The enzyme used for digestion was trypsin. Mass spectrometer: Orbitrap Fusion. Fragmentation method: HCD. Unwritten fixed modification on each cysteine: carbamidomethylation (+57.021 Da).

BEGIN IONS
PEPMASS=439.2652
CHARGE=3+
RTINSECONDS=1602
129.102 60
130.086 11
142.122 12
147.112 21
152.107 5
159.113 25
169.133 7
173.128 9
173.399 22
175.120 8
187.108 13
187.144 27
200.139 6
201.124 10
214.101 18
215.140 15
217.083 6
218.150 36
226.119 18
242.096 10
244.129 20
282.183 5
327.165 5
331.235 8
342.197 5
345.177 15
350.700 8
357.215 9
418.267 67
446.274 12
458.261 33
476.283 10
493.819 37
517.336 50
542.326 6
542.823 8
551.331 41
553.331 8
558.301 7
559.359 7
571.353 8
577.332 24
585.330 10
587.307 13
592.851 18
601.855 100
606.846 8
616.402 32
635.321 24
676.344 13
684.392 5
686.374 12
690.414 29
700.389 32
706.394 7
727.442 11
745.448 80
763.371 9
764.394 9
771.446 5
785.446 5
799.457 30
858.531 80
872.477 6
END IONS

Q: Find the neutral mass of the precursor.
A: 1314.774 Da, i.e. (m/z − 1.00728) × 3.

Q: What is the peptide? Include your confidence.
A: {"LTDKIEVVSIAK": "confident"}

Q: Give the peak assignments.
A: 129.10 [y1-H2O] | 130.09 [y1-NH3] | 147.11 [y1] | 159.11 [internal VS-CO] | 187.11 [internal VS] | 187.14 [a2] | 200.14 [y2-H2O] | 201.12 [y2-NH3] | 215.14 [b2] | 217.08 [internal TD] | 218.15 [y2] | 244.13 [internal DK] | 327.17 [internal TDK-H2O] | 331.24 [y3] | 345.18 [internal TDK] | 350.70 [b6 2+] | 357.22 [internal DKI] | 418.27 [y4] | 458.26 [b4] | 493.82 [y9 2+] | 517.34 [y5] | 542.33 [y10-H2O 2+] | 542.82 [y10-NH3 2+] | 551.33 [y10 2+] | 553.33 [b5-H2O] | 592.85 [y11-H2O 2+] | 601.86 [y11 2+] | 616.40 [y6] | 700.39 [b6] | 727.44 [y7-H2O] | 745.45 [y7] | 799.46 [b7] | 858.53 [y8]

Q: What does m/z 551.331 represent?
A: That peak, m/z 551.331, is y10 2+: the last 10 residues (DKIEVVSIAK), charge 2+.

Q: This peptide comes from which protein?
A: Ribose-phosphate pyrophosphokinase (prs, A0A0D8FVT9), residues 287 to 298.

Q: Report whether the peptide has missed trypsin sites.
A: 1, located after K4.

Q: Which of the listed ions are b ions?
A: b2, b4, b6 and b7.